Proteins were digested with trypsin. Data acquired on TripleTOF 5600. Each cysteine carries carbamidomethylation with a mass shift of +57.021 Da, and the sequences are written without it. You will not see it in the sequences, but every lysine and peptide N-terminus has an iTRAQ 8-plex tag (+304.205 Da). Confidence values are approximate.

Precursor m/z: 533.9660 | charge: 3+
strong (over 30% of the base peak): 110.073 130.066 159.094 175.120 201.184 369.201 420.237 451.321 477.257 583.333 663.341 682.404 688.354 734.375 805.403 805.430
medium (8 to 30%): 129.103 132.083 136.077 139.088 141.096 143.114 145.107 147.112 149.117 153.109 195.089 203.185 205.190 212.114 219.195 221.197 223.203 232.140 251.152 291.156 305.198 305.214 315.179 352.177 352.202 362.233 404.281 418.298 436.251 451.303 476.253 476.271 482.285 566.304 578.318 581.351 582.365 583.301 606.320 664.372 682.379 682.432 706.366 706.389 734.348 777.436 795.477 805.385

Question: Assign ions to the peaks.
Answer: {"immonium H": 110.073, "immonium W": 159.094, "y1": 175.120, "internal HG": 195.089, "y2": 232.140, "internal LH": 251.152, "intact tag": 305.214, "y3-NH3": 352.177, "y3": 369.201, "b1": 420.237, "y4": 482.285, "y5-NH3": 566.304, "a2": 578.318, "y5": 583.333, "b2": 606.320, "b3": 663.341, "y6": 682.404, "b4": 734.375, "y7": 795.477, "b5": 805.403}

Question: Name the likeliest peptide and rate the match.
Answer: DWGAALVTLHGR (99%)

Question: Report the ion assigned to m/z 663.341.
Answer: That's b3 at m/z 663.341, in other words the first 3 residues (DWG), charge 1+.

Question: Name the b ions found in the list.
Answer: b1, b2, b3, b4 and b5.